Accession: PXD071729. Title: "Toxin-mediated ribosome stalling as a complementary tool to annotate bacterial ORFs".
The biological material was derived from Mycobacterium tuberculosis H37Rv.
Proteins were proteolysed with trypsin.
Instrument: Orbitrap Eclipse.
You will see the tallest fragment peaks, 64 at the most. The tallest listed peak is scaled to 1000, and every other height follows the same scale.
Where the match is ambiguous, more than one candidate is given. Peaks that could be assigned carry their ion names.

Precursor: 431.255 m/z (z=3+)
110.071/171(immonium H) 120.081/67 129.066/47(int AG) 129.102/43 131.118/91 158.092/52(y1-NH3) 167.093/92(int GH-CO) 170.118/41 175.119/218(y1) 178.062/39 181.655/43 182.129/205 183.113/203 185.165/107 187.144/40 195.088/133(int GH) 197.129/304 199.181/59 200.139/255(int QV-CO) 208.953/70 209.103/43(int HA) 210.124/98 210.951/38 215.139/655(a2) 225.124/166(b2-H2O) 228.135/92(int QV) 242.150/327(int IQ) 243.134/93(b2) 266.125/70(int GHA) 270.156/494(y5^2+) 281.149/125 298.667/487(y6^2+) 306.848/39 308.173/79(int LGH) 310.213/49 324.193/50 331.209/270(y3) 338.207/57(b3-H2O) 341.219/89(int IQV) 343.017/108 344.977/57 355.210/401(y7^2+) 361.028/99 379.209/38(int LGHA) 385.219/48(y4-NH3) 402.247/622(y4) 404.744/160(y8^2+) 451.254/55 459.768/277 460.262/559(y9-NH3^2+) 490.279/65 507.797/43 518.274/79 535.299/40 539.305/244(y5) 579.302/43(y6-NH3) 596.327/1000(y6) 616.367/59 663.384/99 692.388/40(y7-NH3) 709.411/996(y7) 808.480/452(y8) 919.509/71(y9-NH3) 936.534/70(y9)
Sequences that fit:
1) ELIQVLGHAGVR [near certain, 99%]
Mods: none
Theoretical neutral mass: 1290.7408 Da
Matched intensity: 76%
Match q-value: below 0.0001
Species: Mycobacterium tuberculosis